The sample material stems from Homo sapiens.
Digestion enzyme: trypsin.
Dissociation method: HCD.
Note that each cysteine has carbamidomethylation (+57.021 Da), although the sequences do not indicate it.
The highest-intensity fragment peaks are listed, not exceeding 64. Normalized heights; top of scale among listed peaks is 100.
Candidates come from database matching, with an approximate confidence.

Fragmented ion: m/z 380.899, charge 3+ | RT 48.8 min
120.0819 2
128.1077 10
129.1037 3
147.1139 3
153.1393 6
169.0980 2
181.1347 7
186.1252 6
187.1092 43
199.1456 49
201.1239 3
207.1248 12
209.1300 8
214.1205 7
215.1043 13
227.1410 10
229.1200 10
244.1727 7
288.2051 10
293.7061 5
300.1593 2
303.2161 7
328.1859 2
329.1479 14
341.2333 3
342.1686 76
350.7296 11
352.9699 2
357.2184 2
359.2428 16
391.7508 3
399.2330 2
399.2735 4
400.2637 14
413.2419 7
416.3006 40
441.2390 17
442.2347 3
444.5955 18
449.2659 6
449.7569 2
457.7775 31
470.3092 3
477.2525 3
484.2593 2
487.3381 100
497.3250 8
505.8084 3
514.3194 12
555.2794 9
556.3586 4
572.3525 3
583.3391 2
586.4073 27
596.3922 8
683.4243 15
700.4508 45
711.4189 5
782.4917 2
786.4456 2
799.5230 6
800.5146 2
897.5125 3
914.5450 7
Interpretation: [Acetyl]-ALDVNVALRK
ID confidence: high
PTMs: acetylation on the N-terminus
Elemental formula: C50H89N15O15
Explained intensity: 83%
Peak labels: 147.1139 (y1), 303.2161 (y2), 416.3006 (y3), 487.3381 (y4), 244.1727 (y4++), 586.4073 (y5), 293.7061 (y5++), 700.4508 (y6), 350.7296 (y6++), 799.5230 (y7), 400.2637 (y7++), 914.5450 (y8), 457.7775 (y8++), 514.3194 (y9++), 227.1410 (b2), 342.1686 (b3), 441.2390 (b4), 555.2794 (b5), 129.1037 (y1-H2O), 399.2735 (y3-NH3), 470.3092 (y4-NH3), 683.4243 (y6-NH3), 782.4917 (y7-NH3), 391.7508 (y7-NH3++), 897.5125 (y8-NH3), 449.2659 (y8-NH3++), 505.8084 (y9-NH3++), 209.1300 (b2-H2O), 199.1456 (a2), 413.2419 (a4), 186.1252 (internal VN-CO), 187.1092 (internal DV-CO), 201.1239 (internal LD-CO), 214.1205 (internal VN), 215.1043 (internal DV), 229.1200 (internal LD), 328.1859 (internal LDV), 329.1479 (internal DVN), 341.2333 (internal ALR), 442.2347 (internal LDVN)